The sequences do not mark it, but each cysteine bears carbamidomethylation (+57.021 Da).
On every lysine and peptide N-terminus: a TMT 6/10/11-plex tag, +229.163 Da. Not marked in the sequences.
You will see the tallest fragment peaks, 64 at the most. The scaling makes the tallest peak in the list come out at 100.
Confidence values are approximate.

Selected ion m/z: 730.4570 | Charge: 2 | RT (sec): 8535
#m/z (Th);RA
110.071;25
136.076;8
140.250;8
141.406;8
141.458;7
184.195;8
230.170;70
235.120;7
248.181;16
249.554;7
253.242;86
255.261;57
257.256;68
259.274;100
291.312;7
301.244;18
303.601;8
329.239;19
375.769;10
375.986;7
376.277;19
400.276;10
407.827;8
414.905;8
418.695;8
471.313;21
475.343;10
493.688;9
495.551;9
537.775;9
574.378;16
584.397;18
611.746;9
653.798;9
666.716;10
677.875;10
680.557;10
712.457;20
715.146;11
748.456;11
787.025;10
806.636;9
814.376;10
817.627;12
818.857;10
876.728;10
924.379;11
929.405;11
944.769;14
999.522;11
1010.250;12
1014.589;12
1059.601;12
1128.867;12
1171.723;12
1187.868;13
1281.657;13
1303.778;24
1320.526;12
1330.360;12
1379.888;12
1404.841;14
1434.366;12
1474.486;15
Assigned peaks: 230.170: intact tag, 301.244: a1, 329.239: b1, 376.277: y1, 400.276: b2, 471.313: b3, 475.343: y2, 584.397: b4, 712.457: b5, 748.456: y4
Leading candidate: VAALQCLVK [fairly high]
Modified residues: only the fixed ones
Error: -0.2 ppm
Backbone bonds with an ion: 7 of 8
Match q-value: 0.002
Protein's organism: Mytilus galloprovincialis
Measured neutral mass: 1458.899 Da
Residues whose order the peaks leave open: C6-L7

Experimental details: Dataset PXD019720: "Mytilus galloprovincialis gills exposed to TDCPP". The material is from Mytilus galloprovincialis. Recorded for this sample: run type: fraction series; material: gills; mixed conditions: control, solvent control (acetone) and TDCPP 10 µg/L at 7 and 28 days; extract: high pH reversed-phase peptide fraction; fraction: fraction 8. Proteins were proteolysed with trypsin. The mass spectrometer used for acquisition was LTQ Orbitrap Elite.